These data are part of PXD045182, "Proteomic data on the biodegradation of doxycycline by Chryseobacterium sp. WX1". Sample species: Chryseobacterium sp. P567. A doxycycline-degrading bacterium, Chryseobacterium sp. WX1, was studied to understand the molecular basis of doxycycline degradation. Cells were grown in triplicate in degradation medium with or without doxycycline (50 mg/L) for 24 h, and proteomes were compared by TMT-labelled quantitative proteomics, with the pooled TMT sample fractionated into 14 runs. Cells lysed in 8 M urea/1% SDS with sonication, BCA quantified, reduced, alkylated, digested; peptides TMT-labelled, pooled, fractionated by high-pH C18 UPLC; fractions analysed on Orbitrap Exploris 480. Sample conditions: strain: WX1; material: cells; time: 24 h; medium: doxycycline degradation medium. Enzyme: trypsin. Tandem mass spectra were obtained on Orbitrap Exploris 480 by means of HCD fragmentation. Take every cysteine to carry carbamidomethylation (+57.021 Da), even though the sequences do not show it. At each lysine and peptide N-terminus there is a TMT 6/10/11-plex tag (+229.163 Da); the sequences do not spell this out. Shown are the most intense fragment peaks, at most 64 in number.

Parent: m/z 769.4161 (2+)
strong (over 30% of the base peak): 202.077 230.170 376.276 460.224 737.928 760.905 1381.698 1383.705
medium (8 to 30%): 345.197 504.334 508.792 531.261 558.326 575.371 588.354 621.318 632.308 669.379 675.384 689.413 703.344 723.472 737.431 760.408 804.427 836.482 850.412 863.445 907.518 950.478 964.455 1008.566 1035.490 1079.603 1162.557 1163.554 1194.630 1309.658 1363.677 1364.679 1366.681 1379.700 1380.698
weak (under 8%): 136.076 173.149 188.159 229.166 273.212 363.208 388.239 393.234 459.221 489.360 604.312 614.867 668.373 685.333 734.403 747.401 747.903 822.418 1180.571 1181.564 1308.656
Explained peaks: 376.276 (y1 +K) | 588.354 (y3 +PD) | 675.384 (y4 +S) | 804.427 (y5 +E) | 393.234 (b1 +Y) | 621.318 (b3 +NN) | 734.403 (b4 +L) | 863.445 (b5 +E) | 950.478 (b6 +S) | 1162.557 (b8 +PD) | 760.408 (p-H2O²⁺) | 760.905 (p-NH3²⁺) | 136.076 (imm. Y) | 230.170 (tag ion) | 1163.554 (b8 M+1)
Likeliest peptide: YNNLESPDK
Estimated confidence: confident, 99%
Also possible: n/a
Modified residues: only the fixed ones | Chemical formula: C62[13C]8H110N14[15N]2O22 | Calculated mass: 1536.8190 Da | Share of listed intensity explained: 29% | Cleavage: one end was not made by the enzyme | Order not shown by the fragments: P7-D8